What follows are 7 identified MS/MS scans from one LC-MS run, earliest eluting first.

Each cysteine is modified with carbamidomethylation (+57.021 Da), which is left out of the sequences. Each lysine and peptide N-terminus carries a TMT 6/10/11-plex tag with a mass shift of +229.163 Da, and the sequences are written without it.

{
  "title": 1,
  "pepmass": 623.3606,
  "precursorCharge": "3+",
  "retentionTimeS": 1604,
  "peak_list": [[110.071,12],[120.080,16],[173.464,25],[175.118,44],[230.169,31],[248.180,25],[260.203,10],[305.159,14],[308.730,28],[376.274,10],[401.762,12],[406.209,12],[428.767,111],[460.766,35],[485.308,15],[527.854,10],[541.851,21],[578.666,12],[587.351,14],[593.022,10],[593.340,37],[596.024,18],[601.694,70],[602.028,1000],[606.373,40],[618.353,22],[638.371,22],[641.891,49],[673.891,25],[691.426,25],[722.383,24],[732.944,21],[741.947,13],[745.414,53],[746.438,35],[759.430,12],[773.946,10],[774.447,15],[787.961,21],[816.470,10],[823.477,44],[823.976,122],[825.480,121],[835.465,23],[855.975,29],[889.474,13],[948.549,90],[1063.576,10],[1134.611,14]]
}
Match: M[Oxidation]KADLLEAVTFR (0.99)
Mods: oxidation on M1 | Theoretical neutral mass: 1867.0643 Da | Error: -2.3 ppm | Matched intensity: 59% | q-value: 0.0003 | Source protein: Phosphoacetylglucosamine mutase (CTHT_0052760, G0SDR9) | Taxon: Chaetomium thermophilum
Annotated peaks:
| m/z | ion |
|---|---|
| 602.028 | precursor-CH4SO+++ |
| 948.549 | y8 |
| 175.118 | y1 |
| 593.340 | y5 |
| 746.438 | y11++ |
| 460.766 | b4++ |
| 230.169 | intact tag |
| 673.891 | b8++ |
| 722.383 | y6 |
| 835.465 | y7 |
| 638.371 | b7++ |
| 120.080 | imm F |
| 774.447 | b10++ isotope |
| 1134.611 | y10 |
| 305.159 | y2-NH3 |
| 406.209 | y3-NH3 |
| 773.946 | b10++ |
| 1063.576 | y9 |

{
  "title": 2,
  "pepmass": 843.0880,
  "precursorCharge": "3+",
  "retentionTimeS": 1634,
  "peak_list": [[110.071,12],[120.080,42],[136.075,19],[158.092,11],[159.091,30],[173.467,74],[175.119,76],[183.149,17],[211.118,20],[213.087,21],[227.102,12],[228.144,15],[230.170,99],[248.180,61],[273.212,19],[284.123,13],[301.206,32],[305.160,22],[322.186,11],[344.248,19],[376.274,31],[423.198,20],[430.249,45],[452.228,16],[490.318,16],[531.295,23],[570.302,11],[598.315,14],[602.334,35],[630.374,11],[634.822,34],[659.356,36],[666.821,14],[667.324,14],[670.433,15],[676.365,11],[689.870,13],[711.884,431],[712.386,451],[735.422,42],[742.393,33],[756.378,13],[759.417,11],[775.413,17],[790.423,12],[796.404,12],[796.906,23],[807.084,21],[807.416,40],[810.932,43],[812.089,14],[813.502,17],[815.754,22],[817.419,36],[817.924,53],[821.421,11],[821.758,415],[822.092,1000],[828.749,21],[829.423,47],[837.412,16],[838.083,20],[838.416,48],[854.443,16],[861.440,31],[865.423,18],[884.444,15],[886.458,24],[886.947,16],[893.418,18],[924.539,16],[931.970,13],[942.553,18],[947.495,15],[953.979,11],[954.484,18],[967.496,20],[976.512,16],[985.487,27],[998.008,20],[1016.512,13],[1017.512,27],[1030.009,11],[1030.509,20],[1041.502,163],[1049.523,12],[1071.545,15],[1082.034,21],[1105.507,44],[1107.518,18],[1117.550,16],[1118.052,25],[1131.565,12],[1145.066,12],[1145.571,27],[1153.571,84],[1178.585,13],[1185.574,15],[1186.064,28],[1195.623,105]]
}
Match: AETAGM[Oxidation]SPDARPITQWTFFR (0.99)
Mods: oxidation on M6 | Theoretical neutral mass: 2526.2528 Da | Error: -4.2 ppm | Matched intensity: 72% | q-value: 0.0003 | Source protein: Uncharacterized protein (CTHT_0015110, G0S1W9) | Taxon: Chaetomium thermophilum
Annotated peaks:
| m/z | ion |
|---|---|
| 822.092 | precursor-CH4SO+++ isotope |
| 712.386 | y11++ isotope |
| 711.884 | y11++ |
| 821.758 | precursor-CH4SO+++ |
| 1041.502 | b9-CH4SO |
| 1195.623 | y9 |
| 230.170 | intact tag |
| 175.119 | y1 |
| 817.924 | y13++ |
| 829.423 | b7-CH4SO |
| 430.249 | b2 |
| 1105.507 | b9 |
| 120.080 | imm F |
| 659.356 | b5 |
| 602.334 | b4 |
| 742.393 | b6-CH4SO |
| 301.206 | b1 |
| 861.440 | y14++ |
| 159.091 | imm W |
| 985.487 | y7 |
| 531.295 | b3 |
| 305.160 | y2-NH3 |
| 1030.509 | b17++ isotope |
| 273.212 | a1 |
| 893.418 | b7 |
| 865.423 | a7 |
| 837.412 | precursor-NH3+++ |
| 452.228 | y3-NH3 |
| 884.444 | y6 |
| 667.324 | b11++ isotope |
| 598.315 | y9++ |
| 666.821 | b11++ |
| 756.378 | y5 |
| 284.123 | internal-PDA |
| 676.365 | y10++ |
| 570.302 | y4 |
| 158.092 | y1-NH3 |
| 1030.009 | b17++ |
| 322.186 | y2 |

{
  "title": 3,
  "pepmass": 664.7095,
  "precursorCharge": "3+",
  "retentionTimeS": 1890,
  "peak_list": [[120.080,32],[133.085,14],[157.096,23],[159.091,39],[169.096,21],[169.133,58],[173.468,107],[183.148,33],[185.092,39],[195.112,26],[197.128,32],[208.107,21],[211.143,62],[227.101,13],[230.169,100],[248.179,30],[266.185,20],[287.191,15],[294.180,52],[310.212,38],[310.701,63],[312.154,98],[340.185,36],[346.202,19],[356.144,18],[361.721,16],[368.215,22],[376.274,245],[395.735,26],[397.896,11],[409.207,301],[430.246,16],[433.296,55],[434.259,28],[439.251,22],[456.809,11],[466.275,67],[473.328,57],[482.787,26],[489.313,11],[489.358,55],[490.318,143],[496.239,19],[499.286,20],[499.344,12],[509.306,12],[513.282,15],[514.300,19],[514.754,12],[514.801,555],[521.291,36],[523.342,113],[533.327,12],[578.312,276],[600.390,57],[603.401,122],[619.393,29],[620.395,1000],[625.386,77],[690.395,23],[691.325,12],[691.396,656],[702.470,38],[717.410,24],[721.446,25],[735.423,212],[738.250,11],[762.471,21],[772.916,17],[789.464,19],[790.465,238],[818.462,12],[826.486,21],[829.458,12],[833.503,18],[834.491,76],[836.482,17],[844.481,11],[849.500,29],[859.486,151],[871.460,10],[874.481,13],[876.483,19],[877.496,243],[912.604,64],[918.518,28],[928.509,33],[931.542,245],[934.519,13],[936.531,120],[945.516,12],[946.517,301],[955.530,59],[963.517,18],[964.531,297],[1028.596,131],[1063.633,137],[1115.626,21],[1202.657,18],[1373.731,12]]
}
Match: GFSGLVSSPPVDPFK (0.99)
Mods: only the fixed ones | Theoretical neutral mass: 1991.1134 Da | Error: -3.4 ppm | Matched intensity: 75% | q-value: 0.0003 | Source protein: 3-hydroxy-3-methylglutaryl coenzyme A reductase (CTHT_0055290, G0SBZ0) | Taxon: Chaetomium thermophilum
Annotated peaks:
| m/z | ion |
|---|---|
| 620.395 | y3 |
| 691.396 | b5 |
| 514.801 | y7++ |
| 409.207 | internal-PPVD |
| 946.517 | b8-H2O |
| 964.531 | b8 |
| 578.312 | b4 |
| 931.542 | y6 |
| 376.274 | y1 |
| 877.496 | b7 |
| 790.465 | b6 |
| 735.423 | y4 |
| 859.486 | b7-H2O |
| 1028.596 | y7 |
| 936.531 | a8 |
| 523.342 | y2 |
| 230.169 | intact tag |
| 312.154 | internal-PVD |
| 834.491 | y5 |
| 466.275 | y6++ |
| 310.701 | y3++ |
| 169.133 | internal-PV-CO |
| 294.180 | internal-PPV |
| 185.092 | internal-SP |
| 521.291 | b3 |
| 120.080 | imm F |
| 197.128 | internal-PV |
| 849.500 | a7 |
| 434.259 | b2 |
| 195.112 | internal-PP |
| 717.410 | y4-H2O |
| 157.096 | internal-SP-CO |
| 368.215 | y4++ |
| 1115.626 | y8 |
| 762.471 | a6 |
| 1202.657 | y9 |
| 287.191 | b1 |

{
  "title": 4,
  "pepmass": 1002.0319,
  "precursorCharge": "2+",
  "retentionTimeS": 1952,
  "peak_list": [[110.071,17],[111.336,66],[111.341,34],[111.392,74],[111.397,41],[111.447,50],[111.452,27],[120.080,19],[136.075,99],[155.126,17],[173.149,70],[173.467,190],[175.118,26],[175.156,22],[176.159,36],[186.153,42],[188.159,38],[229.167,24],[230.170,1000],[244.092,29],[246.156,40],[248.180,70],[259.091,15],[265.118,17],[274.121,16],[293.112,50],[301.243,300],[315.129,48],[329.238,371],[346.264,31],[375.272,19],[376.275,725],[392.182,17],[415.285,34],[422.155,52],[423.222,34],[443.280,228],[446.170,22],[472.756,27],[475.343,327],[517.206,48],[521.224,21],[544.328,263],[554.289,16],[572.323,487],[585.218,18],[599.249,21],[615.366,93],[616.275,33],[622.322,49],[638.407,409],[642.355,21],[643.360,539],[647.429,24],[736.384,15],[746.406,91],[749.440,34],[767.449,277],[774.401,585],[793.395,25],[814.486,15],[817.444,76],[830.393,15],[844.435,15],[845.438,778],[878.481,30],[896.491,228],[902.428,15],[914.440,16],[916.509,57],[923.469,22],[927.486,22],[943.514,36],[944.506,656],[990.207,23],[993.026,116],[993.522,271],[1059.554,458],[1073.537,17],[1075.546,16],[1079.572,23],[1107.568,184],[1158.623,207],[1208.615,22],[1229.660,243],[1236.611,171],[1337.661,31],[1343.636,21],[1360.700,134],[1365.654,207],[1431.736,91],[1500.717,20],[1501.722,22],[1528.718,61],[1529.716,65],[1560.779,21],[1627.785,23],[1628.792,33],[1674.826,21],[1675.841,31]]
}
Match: VNEAMAVYEEYVK (0.99)
Mods: only the fixed ones | Theoretical neutral mass: 2002.0487 Da | Error: +0.3 ppm | Matched intensity: 88% | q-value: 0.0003 | Source protein: Polyadenylate-binding protein (CTHT_0042990, G0SAP2) | Taxon: Chaetomium thermophilum
Annotated peaks:
| m/z | ion |
|---|---|
| 230.170 | intact tag |
| 845.438 | b6 |
| 376.275 | y1 |
| 944.506 | b7 |
| 774.401 | b5 |
| 643.360 | b4 |
| 572.323 | b3 |
| 1059.554 | y6 |
| 638.407 | y3 |
| 329.238 | b1 |
| 475.343 | y2 |
| 301.243 | a1 |
| 767.449 | y4 |
| 993.522 | precursor-NH3++ |
| 544.328 | a3 |
| 1229.660 | y8 |
| 443.280 | b2 |
| 896.491 | y5 |
| 1158.623 | y7 |
| 1365.654 | b10 |
| 1107.568 | b8 |
| 1236.611 | b9 |
| 1360.700 | y9 |
| 993.026 | precursor-H2O++ |
| 136.075 | imm Y |
| 615.366 | a4 |
| 746.406 | a5 |
| 1431.736 | y10 |
| 817.444 | a6 |
| 1529.716 | b11 isotope |
| 1528.718 | b11 |
| 916.509 | a7 |
| 422.155 | internal-YEE |
| 293.112 | internal-YE |
| 315.129 | internal-NEA |
| 415.285 | a2 |
| 749.440 | y4-H2O |
| 1628.792 | b12 isotope |
| 1337.661 | a10 |
| 1675.841 | y12 isotope |
| 878.481 | y5-H2O |
| 244.092 | internal-NE |
| 1079.572 | a8 |
| 1627.785 | b12 |
| 1501.722 | a11 isotope |
| 446.170 | internal-NEAM |
| 1208.615 | a9 |
| 927.486 | b7-NH3 |
| 1674.826 | y12 |
| 521.224 | internal-VYEE |
| 1560.779 | y11 |
| 1500.717 | a11 |
| 585.218 | internal-YEEY |
| 392.182 | internal-VYE |
| 265.118 | internal-YE-CO |
| 274.121 | internal-AMA |
| 259.091 | internal-EE |

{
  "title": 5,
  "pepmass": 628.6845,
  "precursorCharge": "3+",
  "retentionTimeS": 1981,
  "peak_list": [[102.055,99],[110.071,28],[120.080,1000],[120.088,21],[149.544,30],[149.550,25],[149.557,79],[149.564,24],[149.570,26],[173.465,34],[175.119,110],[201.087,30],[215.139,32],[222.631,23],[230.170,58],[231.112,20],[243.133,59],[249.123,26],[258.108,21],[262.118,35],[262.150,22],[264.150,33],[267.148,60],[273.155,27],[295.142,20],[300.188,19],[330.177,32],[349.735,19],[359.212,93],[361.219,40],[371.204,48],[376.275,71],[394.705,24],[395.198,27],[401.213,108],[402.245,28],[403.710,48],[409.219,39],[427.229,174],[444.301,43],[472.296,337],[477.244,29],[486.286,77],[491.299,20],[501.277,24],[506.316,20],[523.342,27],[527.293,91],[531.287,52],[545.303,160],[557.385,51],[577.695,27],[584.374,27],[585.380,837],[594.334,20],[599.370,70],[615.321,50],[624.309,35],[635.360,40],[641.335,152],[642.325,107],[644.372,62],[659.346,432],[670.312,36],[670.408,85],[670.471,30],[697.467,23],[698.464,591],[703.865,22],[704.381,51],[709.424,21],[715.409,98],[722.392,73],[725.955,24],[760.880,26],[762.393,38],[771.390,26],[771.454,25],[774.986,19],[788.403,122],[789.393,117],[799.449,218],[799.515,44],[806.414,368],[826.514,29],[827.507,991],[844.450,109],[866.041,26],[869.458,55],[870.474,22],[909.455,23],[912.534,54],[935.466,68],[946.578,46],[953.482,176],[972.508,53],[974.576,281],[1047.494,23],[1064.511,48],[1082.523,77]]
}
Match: QQLAELQEALEQVR (0.90)
Mods: only the fixed ones | Theoretical neutral mass: 1883.0315 Da | Error: +0.1 ppm | Matched intensity: 12% | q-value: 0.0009 | Source protein: Putative myosin MYO2 protein (CTHT_0028070, G0S7G6) | Taxon: Chaetomium thermophilum
Annotated peaks:
| m/z | ion |
|---|---|
| 799.449 | b5 |
| 175.119 | y1 |
| 844.450 | y7 |
| 102.055 | imm E |
| 715.409 | y6 |
| 670.408 | b4 |
| 486.286 | b2 |
| 599.370 | b3 |
| 644.372 | y5 |
| 230.170 | intact tag |
| 912.534 | b6 |
| 972.508 | y8 |
| 531.287 | y4 |
| 402.245 | y3 |
| 771.454 | a5 |

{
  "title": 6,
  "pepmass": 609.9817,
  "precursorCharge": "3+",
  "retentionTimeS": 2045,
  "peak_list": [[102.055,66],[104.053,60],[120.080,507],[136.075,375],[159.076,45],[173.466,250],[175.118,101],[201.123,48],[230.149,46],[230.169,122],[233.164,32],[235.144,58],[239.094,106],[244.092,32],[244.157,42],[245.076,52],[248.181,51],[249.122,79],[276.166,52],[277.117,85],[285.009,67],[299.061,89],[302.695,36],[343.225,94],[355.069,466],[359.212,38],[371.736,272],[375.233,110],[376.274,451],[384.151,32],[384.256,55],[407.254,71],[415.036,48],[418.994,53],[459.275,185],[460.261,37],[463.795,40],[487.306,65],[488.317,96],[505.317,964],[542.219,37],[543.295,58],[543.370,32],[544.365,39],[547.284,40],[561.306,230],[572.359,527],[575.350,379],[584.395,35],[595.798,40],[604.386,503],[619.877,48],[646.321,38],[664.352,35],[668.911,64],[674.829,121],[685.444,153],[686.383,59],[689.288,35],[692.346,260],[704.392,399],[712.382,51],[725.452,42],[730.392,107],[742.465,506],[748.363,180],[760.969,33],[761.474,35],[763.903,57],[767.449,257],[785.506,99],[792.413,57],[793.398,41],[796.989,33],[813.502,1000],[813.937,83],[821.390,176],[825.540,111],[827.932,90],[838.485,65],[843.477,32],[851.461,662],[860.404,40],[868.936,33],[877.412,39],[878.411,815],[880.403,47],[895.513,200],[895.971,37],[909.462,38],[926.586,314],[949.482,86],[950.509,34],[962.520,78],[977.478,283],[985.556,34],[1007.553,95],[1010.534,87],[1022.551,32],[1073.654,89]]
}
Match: ETTMEGVFESLVTR (0.99)
Mods: only the fixed ones | Theoretical neutral mass: 1826.9287 Da | Error: -3.0 ppm | Matched intensity: 33% | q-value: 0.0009 | Source protein: Coenzyme Q-binding protein COQ10 START domain-containing protein (CTHT_0066720, G0SGL1) | Taxon: Chaetomium thermophilum
Annotated peaks:
| m/z | ion |
|---|---|
| 878.411 | b6 |
| 851.461 | y7 |
| 120.080 | imm F |
| 704.392 | y6 |
| 575.350 | y5 |
| 977.478 | b7 |
| 692.346 | b4 |
| 561.306 | b3 |
| 821.390 | b5 |
| 230.169 | intact tag |
| 375.233 | y3 |
| 175.118 | y1 |
| 488.317 | y4 |
| 1007.553 | y9 |
| 949.482 | a7 |
| 102.055 | imm E |
| 104.053 | imm M |
| 686.383 | y6-H2O |
| 543.295 | b3-H2O |
| 276.166 | y2 |
| 793.398 | a5 |
| 860.404 | b6-H2O |
| 359.212 | b1 |
| 460.261 | b2 |
| 664.352 | a4 |

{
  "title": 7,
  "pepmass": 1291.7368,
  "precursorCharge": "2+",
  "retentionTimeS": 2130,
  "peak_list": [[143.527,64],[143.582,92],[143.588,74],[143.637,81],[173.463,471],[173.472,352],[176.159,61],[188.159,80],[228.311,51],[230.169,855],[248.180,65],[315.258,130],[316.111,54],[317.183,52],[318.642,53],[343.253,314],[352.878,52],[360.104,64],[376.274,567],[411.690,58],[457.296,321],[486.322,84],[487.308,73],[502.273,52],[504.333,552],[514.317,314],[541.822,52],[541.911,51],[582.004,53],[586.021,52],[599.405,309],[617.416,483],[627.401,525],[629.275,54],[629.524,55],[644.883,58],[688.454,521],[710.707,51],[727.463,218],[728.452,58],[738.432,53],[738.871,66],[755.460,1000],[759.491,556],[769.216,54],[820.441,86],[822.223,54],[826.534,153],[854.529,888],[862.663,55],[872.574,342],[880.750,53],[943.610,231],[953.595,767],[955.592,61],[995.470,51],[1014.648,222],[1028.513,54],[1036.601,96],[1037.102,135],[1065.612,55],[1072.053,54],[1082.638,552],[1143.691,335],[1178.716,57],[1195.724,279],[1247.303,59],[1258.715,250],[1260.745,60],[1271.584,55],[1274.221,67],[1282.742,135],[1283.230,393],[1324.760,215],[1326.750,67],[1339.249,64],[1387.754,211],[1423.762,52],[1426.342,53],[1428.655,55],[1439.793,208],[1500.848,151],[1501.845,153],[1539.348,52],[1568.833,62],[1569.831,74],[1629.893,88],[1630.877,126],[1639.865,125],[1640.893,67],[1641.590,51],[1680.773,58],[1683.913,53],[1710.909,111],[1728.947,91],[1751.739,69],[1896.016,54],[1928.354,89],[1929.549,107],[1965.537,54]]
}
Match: LNGLQVVELEDEAALAALQK (0.99)
Mods: only the fixed ones | Theoretical neutral mass: 2581.4733 Da | Error: -5.5 ppm | Matched intensity: 75% | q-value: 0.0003 | Source protein: Putative pyridoxal phosphate binding protein (CTHT_0003130, G0RZJ0) | Taxon: Chaetomium thermophilum
Annotated peaks:
| m/z | ion |
|---|---|
| 755.460 | b5 |
| 854.529 | b6 |
| 230.169 | intact tag |
| 953.595 | b7 |
| 376.274 | y1 |
| 759.491 | y5 |
| 1082.638 | b8 |
| 504.333 | y2 |
| 627.401 | b4 |
| 688.454 | y4 |
| 617.416 | y3 |
| 1283.230 | precursor-NH3++ |
| 872.574 | y6 |
| 1143.691 | y9 |
| 457.296 | b2 |
| 343.253 | b1 |
| 514.317 | b3 |
| 599.405 | y3-H2O |
| 1195.724 | b9 |
| 1258.715 | y10 |
| 943.610 | y7 |
| 1014.648 | y8 |
| 727.463 | a5 |
| 1324.760 | b10 |
| 1387.754 | y11 |
| 1439.793 | b11 |
| 826.534 | a6 |
| 1501.845 | y12 isotope |
| 1500.848 | y12 |
| 1282.742 | precursor-H2O++ |
| 315.258 | a1 |
| 1639.865 | b13 |
| 1710.909 | b14 |
| 1728.947 | y14 |
| 1629.893 | y13 |
| 486.322 | a3 |
| 1569.831 | b12 isotope |
| 487.308 | y2-NH3 |
| 1568.833 | b12 |
| 1065.612 | b8-NH3 |
| 316.111 | internal-DEA |
| 738.432 | b5-NH3 |

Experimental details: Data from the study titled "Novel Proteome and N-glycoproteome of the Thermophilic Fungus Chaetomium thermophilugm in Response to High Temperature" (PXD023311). Sample origin: Thermochaetoides thermophila. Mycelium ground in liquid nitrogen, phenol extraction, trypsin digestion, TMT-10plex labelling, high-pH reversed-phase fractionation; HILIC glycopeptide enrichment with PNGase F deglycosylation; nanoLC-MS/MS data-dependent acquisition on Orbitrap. Sample details: strain: CGMCC 3.17990; material: mycelium; medium: CCM medium; time: 3 days growth; temperature: 30, 50 and 55 °C mixed in one TMT set; fraction: 17. The peptides result from digestion with trypsin. Recorded with HCD fragmentation (instrument: Q Exactive Plus).